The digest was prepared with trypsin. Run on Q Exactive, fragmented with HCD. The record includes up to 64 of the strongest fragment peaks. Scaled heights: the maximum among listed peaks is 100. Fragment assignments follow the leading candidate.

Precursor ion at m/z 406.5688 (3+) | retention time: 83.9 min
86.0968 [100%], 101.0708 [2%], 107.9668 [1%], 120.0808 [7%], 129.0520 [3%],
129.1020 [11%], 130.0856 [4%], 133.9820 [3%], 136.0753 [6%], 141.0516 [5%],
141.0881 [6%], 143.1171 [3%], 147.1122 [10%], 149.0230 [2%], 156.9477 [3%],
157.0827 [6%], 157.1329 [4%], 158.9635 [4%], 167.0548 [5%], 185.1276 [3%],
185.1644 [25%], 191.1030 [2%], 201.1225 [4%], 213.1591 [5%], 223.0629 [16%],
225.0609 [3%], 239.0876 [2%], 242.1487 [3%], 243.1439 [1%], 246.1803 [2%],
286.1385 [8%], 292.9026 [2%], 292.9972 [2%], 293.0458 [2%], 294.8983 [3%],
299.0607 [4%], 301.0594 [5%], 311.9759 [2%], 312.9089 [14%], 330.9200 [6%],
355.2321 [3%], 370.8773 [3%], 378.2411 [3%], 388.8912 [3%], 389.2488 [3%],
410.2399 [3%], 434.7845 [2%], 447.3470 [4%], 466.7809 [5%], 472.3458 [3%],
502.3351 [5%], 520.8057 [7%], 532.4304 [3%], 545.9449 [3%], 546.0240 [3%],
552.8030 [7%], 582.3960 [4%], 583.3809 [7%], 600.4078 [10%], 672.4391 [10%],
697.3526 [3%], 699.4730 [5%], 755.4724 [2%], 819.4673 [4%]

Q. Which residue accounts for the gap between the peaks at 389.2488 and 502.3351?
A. Delta = 113.0863; match: leucine or isoleucine (L/I) (residue mass 113.0841).

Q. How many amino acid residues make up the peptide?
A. A total of 11 residues.

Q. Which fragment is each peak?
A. 86.0968 imm L/I, 129.1020 y1-H2O, 130.0856 y1-NH3, 143.1171 a2, 147.1122 y1, 286.1385 b3, 378.2411 y7-CH4SO(2+), 389.2488 y3, 410.2399 y7(2+), 434.7845 y8-CH4SO(2+), 466.7809 y8(2+), 502.3351 y4, 520.8057 y10-CH4SO(2+), 552.8030 y10(2+), 672.4391 y6, 755.4724 y7-CH4SO, 819.4673 y7

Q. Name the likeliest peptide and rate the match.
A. LGDIM(ox)GLLNKK
Probability correct: 0.99

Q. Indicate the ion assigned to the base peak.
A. Peak at m/z 86.0968, assigned imm L/I: the immonium ion of leucine or isoleucine.

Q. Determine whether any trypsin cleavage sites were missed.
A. Missed cleavage count: 1; located after K10.